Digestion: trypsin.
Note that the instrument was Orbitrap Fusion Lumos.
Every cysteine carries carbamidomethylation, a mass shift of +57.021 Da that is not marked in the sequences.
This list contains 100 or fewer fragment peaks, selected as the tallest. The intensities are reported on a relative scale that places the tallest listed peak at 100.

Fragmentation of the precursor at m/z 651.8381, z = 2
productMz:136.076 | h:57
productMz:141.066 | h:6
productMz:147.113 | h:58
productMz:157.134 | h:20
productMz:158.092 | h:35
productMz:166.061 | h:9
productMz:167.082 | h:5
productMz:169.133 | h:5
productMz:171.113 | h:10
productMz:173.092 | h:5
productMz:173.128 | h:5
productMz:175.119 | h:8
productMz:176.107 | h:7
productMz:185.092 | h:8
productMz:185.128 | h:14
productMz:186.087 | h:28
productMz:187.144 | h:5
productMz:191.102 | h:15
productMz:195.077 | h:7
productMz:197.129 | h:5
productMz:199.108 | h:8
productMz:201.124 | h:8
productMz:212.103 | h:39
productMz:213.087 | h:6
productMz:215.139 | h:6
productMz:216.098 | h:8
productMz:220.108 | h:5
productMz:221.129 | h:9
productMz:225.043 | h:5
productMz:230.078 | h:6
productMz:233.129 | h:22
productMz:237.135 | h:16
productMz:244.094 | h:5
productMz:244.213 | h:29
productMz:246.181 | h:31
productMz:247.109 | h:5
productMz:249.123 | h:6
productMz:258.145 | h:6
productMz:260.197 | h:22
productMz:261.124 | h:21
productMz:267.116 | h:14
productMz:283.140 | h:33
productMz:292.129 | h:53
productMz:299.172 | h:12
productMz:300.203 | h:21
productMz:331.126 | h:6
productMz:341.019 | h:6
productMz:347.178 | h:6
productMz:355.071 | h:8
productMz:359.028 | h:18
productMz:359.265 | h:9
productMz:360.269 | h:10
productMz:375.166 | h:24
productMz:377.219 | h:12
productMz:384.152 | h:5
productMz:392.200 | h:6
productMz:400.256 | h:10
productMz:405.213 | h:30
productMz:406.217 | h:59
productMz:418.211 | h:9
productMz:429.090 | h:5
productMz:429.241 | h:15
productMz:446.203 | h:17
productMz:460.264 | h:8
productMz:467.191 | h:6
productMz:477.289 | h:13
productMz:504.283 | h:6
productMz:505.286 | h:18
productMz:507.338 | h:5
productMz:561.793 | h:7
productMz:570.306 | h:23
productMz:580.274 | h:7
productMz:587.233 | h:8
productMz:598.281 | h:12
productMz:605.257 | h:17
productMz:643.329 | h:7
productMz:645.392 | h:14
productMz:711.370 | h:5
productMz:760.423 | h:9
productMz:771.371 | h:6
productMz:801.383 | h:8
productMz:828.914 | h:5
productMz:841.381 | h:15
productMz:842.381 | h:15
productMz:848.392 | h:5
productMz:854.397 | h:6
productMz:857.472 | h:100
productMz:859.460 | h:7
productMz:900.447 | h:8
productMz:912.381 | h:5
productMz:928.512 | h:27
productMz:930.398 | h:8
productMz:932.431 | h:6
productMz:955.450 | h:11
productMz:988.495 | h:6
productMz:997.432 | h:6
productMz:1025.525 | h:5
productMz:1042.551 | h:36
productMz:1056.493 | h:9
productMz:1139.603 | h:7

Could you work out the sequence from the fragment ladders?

Precursor (2+) at m/z 651.8381: neutral mass 1301.662 Da.

Start at 19.018 (water plus a proton) and follow the y series from the C-terminus:
y1 147.113: +128.095 = K
y2 260.197: +113.084 = L/I
y 645.392: +385.195 = residues left unassigned
y 760.423: +115.031 = D
y 857.472: +97.049 = P
y 928.512: +71.040 = A
y 1042.551: +114.039 = N
y 1139.603: +97.052 = P
Delta mass, final y ion to intact peptide (MH+): 163.07 = Y

Reading the b ions from the N-terminus, with a proton (1.007) as the start:
b2 261.124: +260.117 = tentatively L/I + M(+15.99), or P + Y, order unknown
b3 375.166: +114.042 = N
b4 446.203: +71.037 = A
b 930.398: +484.195 = residues left unassigned
The gap from the last b ion to the whole peptide (MH+, less water) is 354.26, which corresponds to residues left unassigned

Given the precursor mass, the b ion at 930.398 and the y ion at 645.392 break bonds that are 272.11 apart: residues left unassigned
Given the precursor mass, the b ion at 930.398 and the y ion at 260.197 break bonds that are 113.08 apart: L/I

What the steps support is YPNAPD[gap 272.11]LLK; they leave the rest open. Each L may be isoleucine.

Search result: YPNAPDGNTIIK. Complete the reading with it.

GNT accounts for the 272.11 gap (calc. 272.112).
Its calculated mass is 1301.662 Da, and the precursor gives 1301.662.

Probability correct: 99%
Annotated peaks:
147.113  y1
260.197  y2
645.392  y6
760.423  y7
857.472  y8
429.241  y8++
928.512  y9
1042.551  y10
1139.603  y11
570.306  y11++
261.124  b2
375.166  b3
446.203  b4
930.398  b9
1025.525  y10-NH3
561.793  y11-NH3++
912.381  b9-H2O
233.129  a2
418.211  a4
643.329  prec-NH3++
283.140  int(PNA)
384.152  int(PDGN)
598.281  int(PDGNTI)
136.076  imm. Y